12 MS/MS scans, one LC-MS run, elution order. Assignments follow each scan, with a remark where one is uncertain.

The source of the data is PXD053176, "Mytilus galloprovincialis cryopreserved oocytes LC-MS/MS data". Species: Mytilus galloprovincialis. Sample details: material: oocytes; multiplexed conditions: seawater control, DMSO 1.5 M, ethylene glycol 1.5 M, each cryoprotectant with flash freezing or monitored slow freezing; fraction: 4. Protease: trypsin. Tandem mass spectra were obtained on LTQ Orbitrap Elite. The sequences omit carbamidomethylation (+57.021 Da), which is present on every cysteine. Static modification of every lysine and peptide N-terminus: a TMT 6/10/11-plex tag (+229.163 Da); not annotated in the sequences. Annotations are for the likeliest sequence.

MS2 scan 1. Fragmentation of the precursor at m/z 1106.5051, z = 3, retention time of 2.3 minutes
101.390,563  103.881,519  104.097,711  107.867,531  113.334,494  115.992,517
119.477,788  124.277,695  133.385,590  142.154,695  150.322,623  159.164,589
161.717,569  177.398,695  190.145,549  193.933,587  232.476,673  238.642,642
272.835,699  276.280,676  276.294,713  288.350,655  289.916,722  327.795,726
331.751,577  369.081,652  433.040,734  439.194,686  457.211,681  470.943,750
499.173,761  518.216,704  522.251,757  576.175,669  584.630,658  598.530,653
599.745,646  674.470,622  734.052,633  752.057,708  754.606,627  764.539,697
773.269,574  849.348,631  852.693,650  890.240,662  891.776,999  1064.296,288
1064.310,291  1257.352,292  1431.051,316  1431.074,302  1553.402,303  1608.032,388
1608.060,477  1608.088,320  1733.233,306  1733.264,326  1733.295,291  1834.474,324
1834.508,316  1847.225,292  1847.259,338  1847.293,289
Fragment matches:
y6^2 522.251
Call: ATCEDACLPGSWSMDGIPPCSYCPK (low) / HHEGFTNWPSNYSWNWNSYDVGPHR picked at isotope +1 (very low)
The fragments do not clearly separate these candidates.

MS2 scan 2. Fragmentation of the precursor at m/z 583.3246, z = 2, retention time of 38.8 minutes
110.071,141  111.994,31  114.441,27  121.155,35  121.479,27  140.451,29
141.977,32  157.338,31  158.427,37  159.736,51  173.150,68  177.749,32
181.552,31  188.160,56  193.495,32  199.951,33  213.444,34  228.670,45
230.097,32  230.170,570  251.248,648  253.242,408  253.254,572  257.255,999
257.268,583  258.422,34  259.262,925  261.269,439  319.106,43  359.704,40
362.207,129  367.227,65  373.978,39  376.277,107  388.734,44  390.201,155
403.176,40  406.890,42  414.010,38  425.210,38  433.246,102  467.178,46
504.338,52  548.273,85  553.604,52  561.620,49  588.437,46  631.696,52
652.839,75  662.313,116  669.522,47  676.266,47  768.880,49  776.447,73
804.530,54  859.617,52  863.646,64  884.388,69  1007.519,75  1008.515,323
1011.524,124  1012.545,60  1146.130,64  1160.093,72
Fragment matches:
tag ion 230.170
a1 362.207
y1 376.277
y6^2 388.734
b1 390.201
y2 504.338
b3 548.273
b5 662.313
y6 776.447
Call: CGTGGQK (very low)

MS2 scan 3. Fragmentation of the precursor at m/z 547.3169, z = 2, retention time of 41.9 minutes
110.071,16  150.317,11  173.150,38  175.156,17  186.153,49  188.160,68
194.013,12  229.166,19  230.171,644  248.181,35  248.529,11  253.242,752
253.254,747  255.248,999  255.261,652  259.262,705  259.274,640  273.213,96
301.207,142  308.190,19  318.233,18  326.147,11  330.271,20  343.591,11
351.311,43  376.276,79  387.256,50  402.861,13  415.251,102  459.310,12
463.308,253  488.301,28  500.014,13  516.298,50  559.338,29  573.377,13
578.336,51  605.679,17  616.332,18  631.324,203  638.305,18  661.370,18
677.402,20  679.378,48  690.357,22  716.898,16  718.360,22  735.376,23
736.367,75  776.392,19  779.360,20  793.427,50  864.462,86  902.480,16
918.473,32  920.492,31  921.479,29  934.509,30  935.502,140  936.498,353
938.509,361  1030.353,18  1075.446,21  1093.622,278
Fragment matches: nothing assigned
Call: no confident match

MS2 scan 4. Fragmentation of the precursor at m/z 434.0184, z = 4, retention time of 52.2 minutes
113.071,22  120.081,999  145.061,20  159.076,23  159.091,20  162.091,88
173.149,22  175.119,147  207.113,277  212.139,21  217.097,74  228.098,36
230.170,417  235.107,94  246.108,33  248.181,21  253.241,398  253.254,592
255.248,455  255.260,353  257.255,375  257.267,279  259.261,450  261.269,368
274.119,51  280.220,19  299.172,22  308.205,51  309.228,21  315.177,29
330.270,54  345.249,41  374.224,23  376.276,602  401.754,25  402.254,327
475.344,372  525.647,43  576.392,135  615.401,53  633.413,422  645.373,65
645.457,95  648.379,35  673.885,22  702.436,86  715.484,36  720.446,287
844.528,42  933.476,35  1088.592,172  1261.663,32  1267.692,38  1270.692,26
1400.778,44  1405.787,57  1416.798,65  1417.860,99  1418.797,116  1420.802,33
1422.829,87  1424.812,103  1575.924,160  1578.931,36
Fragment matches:
y1 175.119
tag ion 230.170
y3 645.457
b2 715.484
b3 844.528
b5 1088.592
Call: KQEEDKIR (very low)

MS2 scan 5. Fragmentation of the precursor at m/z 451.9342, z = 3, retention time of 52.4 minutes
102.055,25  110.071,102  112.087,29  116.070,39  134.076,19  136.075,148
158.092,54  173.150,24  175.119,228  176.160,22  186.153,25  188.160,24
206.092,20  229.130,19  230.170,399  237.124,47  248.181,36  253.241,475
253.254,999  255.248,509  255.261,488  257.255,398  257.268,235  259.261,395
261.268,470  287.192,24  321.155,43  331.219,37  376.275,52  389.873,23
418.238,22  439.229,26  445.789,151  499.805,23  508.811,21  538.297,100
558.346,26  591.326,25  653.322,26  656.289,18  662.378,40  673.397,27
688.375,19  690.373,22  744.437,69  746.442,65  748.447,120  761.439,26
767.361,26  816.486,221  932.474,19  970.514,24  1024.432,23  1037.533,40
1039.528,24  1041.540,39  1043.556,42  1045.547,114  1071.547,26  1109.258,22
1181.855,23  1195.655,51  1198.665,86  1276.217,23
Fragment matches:
R-NH3 immonium 112.087
Y immonium 136.075
y1-NH3 158.092
y1 175.119
tag ion 230.170
y2-NH3 321.155
y3 439.229
b5-H2O^2 499.805
b5^2 508.811
y4 538.297
y5 653.322
y6 767.361
b3 816.486
Call: KNDVTYR (fairly high)
PTMs: only the fixed ones; Intensity explained: 19%; Organism: Mytilus galloprovincialis

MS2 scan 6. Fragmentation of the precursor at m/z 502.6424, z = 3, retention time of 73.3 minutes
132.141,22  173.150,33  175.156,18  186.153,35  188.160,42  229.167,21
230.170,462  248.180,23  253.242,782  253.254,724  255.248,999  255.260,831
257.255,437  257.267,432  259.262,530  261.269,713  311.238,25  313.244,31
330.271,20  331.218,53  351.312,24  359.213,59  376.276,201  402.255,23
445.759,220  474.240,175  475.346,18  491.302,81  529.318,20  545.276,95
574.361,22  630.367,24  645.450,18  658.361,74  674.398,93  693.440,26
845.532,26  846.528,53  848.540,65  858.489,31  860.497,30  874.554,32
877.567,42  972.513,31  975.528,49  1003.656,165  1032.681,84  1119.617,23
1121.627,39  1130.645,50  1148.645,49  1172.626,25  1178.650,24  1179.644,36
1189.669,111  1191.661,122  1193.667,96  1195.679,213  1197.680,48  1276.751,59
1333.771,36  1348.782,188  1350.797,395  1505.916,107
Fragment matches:
tag ion 230.170
a1 331.218
b1 359.213
y1 376.276
b2 474.240
y2 491.302
b3 545.276
y6^2 574.361
a4 630.367
b4 658.361
y5 1032.681
b6 1130.645
p 1505.916
Call: EDALKDK (fairly high)
PTMs: only the fixed ones; Intensity explained: 15%

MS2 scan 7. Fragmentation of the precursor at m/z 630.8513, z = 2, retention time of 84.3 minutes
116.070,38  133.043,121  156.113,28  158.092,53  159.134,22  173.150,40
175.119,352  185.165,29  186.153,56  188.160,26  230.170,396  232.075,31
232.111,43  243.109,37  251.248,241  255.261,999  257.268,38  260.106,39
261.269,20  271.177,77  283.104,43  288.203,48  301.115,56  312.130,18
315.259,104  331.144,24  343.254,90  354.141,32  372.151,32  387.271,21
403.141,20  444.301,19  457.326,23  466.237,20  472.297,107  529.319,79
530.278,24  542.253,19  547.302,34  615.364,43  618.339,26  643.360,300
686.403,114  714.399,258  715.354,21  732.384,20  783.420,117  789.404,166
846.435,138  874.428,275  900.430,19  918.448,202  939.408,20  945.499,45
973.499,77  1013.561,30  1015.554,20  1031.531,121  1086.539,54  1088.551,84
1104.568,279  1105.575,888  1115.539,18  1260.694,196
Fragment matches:
y1-NH3 158.092
y1 175.119
tag ion 230.170
y2-NH3 271.177
y2 288.203
a1 315.259
b1 343.254
a2 444.301
b2 472.297
b3 529.319
y6 732.384
y7 789.404
y8 918.448
b7 973.499
p 1260.694
Call: LEGDVETLR (low)

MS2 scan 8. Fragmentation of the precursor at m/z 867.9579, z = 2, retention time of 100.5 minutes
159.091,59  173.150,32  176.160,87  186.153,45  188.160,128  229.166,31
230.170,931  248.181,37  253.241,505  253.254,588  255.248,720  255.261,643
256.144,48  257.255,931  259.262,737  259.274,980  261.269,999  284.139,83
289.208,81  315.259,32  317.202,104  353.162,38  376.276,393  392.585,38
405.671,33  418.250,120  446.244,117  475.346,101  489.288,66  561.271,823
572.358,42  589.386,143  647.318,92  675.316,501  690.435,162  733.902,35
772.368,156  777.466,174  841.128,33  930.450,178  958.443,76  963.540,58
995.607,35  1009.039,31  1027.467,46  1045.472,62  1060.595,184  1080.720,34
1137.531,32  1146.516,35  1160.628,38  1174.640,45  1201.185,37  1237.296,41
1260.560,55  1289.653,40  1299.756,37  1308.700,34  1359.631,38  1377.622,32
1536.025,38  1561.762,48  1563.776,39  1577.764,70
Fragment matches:
tag ion 230.170
a1 289.208
b1 317.202
y1 376.276
a2 418.250
b2 446.244
b3 561.271
a4 647.318
b4 675.316
y7 1060.595
y8 1174.640
y9 1289.653
b10 1359.631
Call: SEDNSENPTRK (low)

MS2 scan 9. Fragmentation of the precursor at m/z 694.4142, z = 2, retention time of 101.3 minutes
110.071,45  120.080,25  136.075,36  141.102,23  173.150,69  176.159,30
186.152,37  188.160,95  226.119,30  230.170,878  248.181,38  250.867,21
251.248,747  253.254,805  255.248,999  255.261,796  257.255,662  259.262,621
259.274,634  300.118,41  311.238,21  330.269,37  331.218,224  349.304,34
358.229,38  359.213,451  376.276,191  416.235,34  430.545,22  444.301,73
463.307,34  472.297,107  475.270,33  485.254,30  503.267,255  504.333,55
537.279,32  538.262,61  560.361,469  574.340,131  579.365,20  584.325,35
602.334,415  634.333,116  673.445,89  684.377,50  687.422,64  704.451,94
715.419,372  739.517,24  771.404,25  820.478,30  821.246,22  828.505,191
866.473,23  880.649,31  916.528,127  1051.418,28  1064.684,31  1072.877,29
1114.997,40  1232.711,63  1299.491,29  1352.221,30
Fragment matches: nothing assigned
Call: no peptide assigned

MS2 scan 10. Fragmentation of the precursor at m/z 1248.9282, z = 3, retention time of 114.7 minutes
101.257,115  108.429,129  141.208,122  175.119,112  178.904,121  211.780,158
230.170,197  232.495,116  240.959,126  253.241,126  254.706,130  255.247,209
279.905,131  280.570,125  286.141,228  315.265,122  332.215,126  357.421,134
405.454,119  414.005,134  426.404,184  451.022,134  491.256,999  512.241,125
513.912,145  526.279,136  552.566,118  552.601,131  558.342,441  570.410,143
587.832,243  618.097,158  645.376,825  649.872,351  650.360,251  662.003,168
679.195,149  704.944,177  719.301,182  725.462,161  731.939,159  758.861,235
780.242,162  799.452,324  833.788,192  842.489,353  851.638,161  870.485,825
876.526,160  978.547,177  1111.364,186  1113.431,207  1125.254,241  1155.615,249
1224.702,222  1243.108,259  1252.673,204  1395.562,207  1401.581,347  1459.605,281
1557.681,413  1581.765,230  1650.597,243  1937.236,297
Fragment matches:
y1 175.119
internal GID 286.141
b2 491.256
y5 558.342
y6 645.376
y9-NH3 978.547
b12-H2O 1557.681
Call: TCATTCTMFQSGIDEQTIMSRTGHRSVQGVR (low)

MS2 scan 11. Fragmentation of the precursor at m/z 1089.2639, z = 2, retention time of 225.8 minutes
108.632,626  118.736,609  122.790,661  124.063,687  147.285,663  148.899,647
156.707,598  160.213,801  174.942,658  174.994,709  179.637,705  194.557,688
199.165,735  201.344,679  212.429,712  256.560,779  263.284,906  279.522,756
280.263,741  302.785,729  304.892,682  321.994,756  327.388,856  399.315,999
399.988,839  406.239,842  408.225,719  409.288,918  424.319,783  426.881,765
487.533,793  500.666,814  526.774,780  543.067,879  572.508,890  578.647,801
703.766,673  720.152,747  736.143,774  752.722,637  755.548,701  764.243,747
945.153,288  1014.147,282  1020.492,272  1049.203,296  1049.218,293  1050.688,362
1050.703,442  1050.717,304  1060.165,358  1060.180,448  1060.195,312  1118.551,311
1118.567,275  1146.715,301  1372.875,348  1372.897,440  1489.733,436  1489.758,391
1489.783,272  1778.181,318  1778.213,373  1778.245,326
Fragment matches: nothing assigned
Call: unidentified

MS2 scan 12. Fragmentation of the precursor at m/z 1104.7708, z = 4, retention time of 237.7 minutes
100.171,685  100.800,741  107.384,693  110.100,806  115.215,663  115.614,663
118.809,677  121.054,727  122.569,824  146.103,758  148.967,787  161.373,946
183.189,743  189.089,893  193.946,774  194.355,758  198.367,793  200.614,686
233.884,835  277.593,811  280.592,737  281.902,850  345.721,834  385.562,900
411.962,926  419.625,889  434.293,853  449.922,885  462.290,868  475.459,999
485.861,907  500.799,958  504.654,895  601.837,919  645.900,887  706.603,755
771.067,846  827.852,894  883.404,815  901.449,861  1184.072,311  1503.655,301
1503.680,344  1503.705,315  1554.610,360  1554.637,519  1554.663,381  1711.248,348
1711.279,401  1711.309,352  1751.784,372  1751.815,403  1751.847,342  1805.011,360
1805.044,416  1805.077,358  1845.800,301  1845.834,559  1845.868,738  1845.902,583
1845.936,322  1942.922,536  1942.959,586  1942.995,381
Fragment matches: nothing assigned
Call: none found